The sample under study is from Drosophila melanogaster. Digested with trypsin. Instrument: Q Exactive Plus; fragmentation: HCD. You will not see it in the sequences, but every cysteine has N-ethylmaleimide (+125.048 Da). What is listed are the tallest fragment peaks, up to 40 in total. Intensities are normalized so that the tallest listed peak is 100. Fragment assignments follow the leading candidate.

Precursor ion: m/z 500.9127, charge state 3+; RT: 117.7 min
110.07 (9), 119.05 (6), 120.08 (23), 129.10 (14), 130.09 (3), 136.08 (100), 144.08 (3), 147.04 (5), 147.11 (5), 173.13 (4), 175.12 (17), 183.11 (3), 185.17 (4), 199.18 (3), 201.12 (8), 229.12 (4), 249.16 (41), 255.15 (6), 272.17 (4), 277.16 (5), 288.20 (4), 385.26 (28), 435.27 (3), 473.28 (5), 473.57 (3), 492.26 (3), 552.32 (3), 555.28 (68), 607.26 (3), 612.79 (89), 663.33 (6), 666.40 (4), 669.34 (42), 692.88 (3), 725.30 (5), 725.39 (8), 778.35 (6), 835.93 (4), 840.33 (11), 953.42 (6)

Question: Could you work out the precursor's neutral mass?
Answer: 1499.716 Da, obtained as 3 × (m/z − 1.00728).

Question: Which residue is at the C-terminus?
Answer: Arginine, i.e. R.

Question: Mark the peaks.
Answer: y1 +R 175.12, y2 +P 272.17, y3 +L 385.26, y6 +PQD 725.39, y8 2+ +CR 555.28, y9 2+ +D 612.79, y10 2+ +L 669.34, b2 +YL 277.16, y2-NH3 255.15, a2 249.16, int(LD-CO) 201.12, int(LD) 229.12, imm(Y) 136.08

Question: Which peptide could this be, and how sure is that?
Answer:
  YLDCRPQDLPR (0.99)

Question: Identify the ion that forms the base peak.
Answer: m/z 136.08, ion imm(Y), the immonium ion of tyrosine.

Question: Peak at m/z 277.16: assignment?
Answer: At m/z 277.16 the ion is b2, which denotes the first 2 residues (YL), charge 1+.

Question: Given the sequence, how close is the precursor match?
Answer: The expected m/z is 500.9136, making the error -1.9 ppm.

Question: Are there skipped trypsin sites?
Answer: No missed sites.